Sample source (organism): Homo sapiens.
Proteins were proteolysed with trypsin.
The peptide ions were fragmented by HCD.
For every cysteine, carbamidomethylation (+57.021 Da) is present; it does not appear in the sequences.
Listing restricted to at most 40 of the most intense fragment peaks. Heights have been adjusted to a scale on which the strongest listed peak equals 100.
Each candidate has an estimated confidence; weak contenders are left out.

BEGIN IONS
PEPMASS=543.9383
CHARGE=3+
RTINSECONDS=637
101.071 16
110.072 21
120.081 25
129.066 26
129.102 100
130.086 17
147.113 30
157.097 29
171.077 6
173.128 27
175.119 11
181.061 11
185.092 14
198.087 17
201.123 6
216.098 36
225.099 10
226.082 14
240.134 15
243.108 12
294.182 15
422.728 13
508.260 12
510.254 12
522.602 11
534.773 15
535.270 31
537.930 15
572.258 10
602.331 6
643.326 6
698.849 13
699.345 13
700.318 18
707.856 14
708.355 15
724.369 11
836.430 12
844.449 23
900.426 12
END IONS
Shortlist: {"TNEEKKTVQM[Oxidation]MFK": "uncertain, 55%", "TNEEKKTVQMM[Oxidation]FK": "uncertain, 45%"}
The doubt is over which residue is modified.
Protein match: Serpin B8 (SERPINB8, P50452) | Position in protein: 187-199 | Taxon: Homo sapiens | Neutral mass: 1628.793 Da
Annotation (top candidate):
- immonium Q, 101.071
- immonium F, 120.081
- y1-H2O, 129.102
- y1-NH3, 130.086
- y1, 147.113
- b2-H2O, 198.087
- b2, 216.098
- y2, 294.182
- y4-CH4SO, 508.260
- y12³⁺, 510.254
- precursor-CH4SO³⁺, 522.602
- precursor-H2O³⁺, 537.930
- y4, 572.258
- y10²⁺, 643.326
- y11-H2O²⁺, 698.849
- y11-NH3²⁺, 699.345
- y5, 700.318
- y11²⁺, 707.856
- y11²⁺ 13C, 708.355
- y7-CH4SO, 836.430
- y7, 900.426